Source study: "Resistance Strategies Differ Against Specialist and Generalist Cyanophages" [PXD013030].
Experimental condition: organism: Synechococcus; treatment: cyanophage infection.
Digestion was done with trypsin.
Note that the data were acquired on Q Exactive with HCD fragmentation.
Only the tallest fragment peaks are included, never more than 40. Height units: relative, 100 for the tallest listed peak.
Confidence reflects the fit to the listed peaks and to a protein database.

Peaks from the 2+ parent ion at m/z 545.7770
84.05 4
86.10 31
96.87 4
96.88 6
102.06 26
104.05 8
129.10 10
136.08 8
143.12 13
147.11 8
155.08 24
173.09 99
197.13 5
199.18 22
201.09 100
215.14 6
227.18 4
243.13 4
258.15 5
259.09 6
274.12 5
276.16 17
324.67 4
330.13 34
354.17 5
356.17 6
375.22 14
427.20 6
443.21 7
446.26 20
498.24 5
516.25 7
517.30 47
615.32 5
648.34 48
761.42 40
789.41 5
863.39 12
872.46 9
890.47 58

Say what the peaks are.
147.11 is y1 | 276.16 is y2 | 375.22 is y3 | 446.26 is y4 | 517.30 is y5 | 648.34 is y6 | 324.67 is y6++ | 761.42 is y7 | 890.47 is y8 | 201.09 is b2 | 330.13 is b3 | 443.21 is b4 | 129.10 is y1-H2O | 258.15 is y2-H2O | 872.46 is y8-H2O | 173.09 is a2 | 215.14 is EL-CO internal | 243.13 is EL internal | 259.09 is EE internal | 274.12 is MAA internal | 84.05 is immonium E-H2O | 86.10 is immonium L/I | 102.06 is immonium E | 104.05 is immonium M

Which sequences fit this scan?
1. AEELMAAVEK (secure, 99%)

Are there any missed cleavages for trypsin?
Missed sites: 0.

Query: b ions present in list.
b2, b3 and b4.